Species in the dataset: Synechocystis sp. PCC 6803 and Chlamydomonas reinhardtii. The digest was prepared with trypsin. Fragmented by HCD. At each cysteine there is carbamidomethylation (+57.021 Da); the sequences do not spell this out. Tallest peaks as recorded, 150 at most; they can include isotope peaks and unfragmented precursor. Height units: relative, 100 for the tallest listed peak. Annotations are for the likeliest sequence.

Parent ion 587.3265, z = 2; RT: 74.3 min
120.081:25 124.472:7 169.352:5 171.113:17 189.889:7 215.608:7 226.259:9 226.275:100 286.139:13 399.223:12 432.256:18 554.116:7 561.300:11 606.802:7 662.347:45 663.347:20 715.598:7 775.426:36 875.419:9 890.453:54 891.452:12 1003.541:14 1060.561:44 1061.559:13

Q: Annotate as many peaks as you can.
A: y4+ (432.26), y5+ (561.30), y6+ (662.35), y7+ (775.43), y8+ (890.45), y9+ (1003.54), y10+ (1060.56), b2+ (171.11), b4+ (399.22), int GLD (286.14), y6+ 13C (663.35), y8+ 13C (891.45), y10+ 13C (1061.56)

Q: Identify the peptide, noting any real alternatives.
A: IGLDLTESAVR
Confidence: 99%

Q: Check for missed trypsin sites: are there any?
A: The peptide contains none.

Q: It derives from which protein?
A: Clp R domain-containing protein (CHLRE_02g090850v5, A0A2K3E193, Chlamydomonas reinhardtii), residues 904 to 914.

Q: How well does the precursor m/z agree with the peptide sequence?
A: Theory gives m/z 587.3273; the error is then -1.4 ppm.